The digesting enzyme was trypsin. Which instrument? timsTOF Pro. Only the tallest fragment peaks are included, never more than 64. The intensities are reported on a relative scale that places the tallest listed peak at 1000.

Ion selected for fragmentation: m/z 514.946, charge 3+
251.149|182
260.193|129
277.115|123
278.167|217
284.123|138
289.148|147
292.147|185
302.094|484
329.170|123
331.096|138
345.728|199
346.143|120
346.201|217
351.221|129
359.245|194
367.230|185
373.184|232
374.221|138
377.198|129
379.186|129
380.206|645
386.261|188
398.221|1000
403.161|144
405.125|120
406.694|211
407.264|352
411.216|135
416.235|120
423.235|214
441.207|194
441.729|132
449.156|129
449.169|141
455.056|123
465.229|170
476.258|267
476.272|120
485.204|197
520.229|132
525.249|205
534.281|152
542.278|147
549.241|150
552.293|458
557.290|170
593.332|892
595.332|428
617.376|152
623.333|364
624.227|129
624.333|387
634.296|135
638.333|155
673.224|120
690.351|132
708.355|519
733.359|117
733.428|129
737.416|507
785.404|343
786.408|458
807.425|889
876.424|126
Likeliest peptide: HIFPGAIVDGEFLK [99%]
PTMs: none | Molecular formula: C74H111N17O19 | Calculated mass: 1541.8242 Da | Intensity explained: 43% | Backbone bonds with an ion: 9 of 13 | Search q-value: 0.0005 | Order taken from the database: H1-I2, P4-G5, G10-E11, L13-K14
Annotated peaks: 251.149 -> b2; 260.193 -> y2; 373.184 -> internal FPGA; 380.206 -> b3-H2O; 398.221 -> b3; 407.264 -> y3; 449.169 -> internal DGEF; 534.281 -> b5-H2O; 552.293 -> b5; 593.332 -> y5; 595.332 -> a6; 623.333 -> b6; 638.333 -> y12-NH3++; 690.351 -> y6-H2O; 708.355 -> y6; 807.425 -> y7